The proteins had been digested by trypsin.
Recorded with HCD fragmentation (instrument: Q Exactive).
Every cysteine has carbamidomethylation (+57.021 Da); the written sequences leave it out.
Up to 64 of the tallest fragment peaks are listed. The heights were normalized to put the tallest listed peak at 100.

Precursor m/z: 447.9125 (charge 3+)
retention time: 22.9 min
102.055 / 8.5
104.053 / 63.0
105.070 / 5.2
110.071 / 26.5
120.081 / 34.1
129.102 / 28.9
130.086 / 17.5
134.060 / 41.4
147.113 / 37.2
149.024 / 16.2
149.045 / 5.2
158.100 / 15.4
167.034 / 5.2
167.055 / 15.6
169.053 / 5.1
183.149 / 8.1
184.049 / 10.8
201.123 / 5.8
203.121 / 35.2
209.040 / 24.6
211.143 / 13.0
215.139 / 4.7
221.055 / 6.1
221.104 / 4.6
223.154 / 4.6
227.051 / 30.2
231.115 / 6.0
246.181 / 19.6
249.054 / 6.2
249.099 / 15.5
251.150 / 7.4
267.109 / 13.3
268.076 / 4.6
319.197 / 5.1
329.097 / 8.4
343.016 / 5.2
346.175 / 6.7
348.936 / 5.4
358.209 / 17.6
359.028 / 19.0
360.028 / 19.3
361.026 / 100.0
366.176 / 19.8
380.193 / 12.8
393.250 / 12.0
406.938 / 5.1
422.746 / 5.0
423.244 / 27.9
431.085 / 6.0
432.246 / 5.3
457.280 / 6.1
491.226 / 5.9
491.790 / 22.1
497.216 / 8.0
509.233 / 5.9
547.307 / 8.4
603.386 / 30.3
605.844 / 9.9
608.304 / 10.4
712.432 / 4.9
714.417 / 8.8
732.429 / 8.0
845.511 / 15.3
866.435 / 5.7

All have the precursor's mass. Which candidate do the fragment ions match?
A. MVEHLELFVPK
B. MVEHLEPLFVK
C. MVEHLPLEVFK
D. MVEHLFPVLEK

B, that is, MVEHLEPLFVK. Matching the b and y ions to the spectrum gives 8 for A, 10 for B, 8 for C and 7 for D.

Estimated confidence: very high, 99%
Ions assigned: 102.06: Imm-E, 104.05: Imm-M, 110.07: Imm-H, 120.08: Imm-F, 129.10: y1-H2O, 130.09: y1-NH3, 147.11: y1, 203.12: a2, 231.12: b2, 246.18: y2, 358.21: PLF internal, 366.18: VEH internal, 380.19: EHL internal, 393.25: y3, 457.28: PLFV internal, 491.79: y8++, 497.22: b4, 509.23: EHLE internal, 547.31: y9-H2O++, 603.39: y5, 605.84: y10++, 714.42: y6-H2O, 732.43: y6, 845.51: y7